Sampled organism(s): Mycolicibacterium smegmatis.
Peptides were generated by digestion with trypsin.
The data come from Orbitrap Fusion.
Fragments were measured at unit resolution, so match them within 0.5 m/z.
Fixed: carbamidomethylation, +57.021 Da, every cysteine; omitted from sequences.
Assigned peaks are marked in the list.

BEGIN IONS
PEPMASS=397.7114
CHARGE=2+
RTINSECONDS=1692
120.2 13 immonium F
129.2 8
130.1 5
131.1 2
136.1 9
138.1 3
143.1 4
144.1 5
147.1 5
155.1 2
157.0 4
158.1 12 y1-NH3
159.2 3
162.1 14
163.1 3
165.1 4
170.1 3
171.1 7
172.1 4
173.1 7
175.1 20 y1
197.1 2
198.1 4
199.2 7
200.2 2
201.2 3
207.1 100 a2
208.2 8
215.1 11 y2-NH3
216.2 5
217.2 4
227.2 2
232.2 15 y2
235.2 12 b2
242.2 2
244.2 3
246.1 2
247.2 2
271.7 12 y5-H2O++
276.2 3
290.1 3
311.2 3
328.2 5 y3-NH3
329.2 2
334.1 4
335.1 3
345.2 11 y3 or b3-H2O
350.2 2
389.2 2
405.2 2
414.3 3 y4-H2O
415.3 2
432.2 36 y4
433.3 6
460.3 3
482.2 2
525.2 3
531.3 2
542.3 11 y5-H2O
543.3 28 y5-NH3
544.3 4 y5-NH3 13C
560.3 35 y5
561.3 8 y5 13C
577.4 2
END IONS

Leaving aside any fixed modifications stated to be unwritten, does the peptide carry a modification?
Negative.

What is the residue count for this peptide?
7 residues in total.

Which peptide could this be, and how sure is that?
SFQSLGR (almost certain)

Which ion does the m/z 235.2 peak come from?
m/z 235.2 is labelled b2, which refers to the first 2 residues (SF), charge 1+.

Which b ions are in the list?
b2.

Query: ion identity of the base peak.
m/z 207.1, ion a2, the first 2 residues (SF), charge 1+, minus CO.